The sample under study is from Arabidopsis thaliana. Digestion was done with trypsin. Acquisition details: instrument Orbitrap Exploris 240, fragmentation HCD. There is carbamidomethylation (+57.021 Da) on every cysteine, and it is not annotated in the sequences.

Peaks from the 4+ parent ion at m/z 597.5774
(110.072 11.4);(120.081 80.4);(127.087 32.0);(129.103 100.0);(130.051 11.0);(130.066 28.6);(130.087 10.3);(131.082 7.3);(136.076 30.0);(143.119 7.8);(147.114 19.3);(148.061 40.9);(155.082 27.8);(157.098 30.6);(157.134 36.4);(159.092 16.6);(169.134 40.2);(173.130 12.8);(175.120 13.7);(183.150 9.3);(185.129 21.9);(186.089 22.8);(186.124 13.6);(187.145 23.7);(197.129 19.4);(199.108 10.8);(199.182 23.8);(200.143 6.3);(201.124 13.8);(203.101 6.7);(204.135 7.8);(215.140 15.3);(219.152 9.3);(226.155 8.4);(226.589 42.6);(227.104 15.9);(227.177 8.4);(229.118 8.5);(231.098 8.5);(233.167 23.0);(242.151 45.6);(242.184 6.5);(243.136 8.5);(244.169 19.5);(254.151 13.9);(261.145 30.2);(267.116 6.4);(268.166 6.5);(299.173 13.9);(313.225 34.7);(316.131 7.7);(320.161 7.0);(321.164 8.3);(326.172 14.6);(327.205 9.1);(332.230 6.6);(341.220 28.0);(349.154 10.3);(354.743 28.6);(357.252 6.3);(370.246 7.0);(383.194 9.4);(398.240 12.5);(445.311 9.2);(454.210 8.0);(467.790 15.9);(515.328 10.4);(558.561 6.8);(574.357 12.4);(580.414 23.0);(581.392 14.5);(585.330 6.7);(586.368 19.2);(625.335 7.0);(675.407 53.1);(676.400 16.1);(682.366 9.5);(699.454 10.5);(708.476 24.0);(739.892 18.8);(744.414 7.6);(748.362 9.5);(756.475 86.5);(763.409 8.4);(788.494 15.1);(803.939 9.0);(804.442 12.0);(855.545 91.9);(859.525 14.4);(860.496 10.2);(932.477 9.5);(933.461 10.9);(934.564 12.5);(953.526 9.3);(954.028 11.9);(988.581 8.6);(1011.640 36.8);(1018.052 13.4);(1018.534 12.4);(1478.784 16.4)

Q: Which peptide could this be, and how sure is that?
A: VGPVEWLKPYTEEAITELGKK (firm)

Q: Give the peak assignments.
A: y1 +K (147.114) | y3 +GK (332.230) | y4 +L (445.311) | y5 +E (574.357) | y6 +T (675.407) | y7 +I (788.494) | y8 +A (859.525) | y9 +E (988.581) | y13 (1478.784) | y13^2 (739.892) | y14^2 +K (803.939) | y15^2 +L (860.496) | y16^2 +W (953.526) | y17^2 +E (1018.052) | y19^3 +PV (744.414) | y19^4 (558.561) | y20^3 +G (763.409) | b2 +VG (157.098) | b3 +P (254.151) | b10^2 (585.330) | y1-NH3 (130.087) | y12-H2O^2 (682.366) | a2 (129.103) | a3 (226.155) | internal PVE (326.172) | internal GPVE (383.194) | internal PVEWL (625.335) | Y immonium (136.076) | W immonium (159.092) | y14^2 13C (804.442) | y16^2 13C (954.028)